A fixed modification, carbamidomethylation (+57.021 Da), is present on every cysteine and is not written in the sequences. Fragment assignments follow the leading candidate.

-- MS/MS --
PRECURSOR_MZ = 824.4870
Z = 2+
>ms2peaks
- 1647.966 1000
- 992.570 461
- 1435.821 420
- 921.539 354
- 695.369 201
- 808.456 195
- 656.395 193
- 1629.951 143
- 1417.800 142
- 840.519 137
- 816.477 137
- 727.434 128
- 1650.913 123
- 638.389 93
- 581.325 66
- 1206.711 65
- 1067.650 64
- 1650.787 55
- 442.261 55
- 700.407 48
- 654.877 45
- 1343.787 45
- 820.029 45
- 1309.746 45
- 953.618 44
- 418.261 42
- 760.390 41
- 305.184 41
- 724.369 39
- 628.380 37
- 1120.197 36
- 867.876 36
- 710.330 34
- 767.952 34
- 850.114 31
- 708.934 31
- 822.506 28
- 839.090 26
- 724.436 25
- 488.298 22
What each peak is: 305.184 = y3 +ASK | 418.261 = y4 +I | 581.325 = y5 +Y | 695.369 = y6 +N | 808.456 = y7 +L | 921.539 = y8 +I | 992.570 = y9 +A | 1206.711 = y10 +K(+86.04) | 1435.821 = y12 +QT | 767.952 = y13++ +V | 442.261 = b4 | 656.395 = b5 +K(+86.04) | 727.434 = b6 +A | 840.519 = b7 +I | 953.618 = b8 +L | 1067.650 = b9 +N | 1343.787 = b11 +YI | 1417.800 = y12-H2O | 638.389 = b5-H2O | 822.506 = b7-H2O | 1647.966 = prec
Ranking:
* LVQTK(+86.04)AILNYIASK	0.90
Formula: C76H130N18O22
Calculated monoisotopic mass: 1646.9607 Da
Mass error: -0.8 ppm
Explained intensity: 79%
Bond coverage: 10 of 13
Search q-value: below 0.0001
Source protein: Glutathione S-transferase A3 (Gsta3, P30115)
Organism: Mus musculus
Neutral mass: 1646.959 Da

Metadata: Sampled organism(s): Mus musculus. The sample: material: kidney. Protein cleavage by trypsin. MS instrument: timsTOF Pro. These are deconvoluted peaks, so an ion of higher charge, the precursor included, can appear at its 1+ m/z.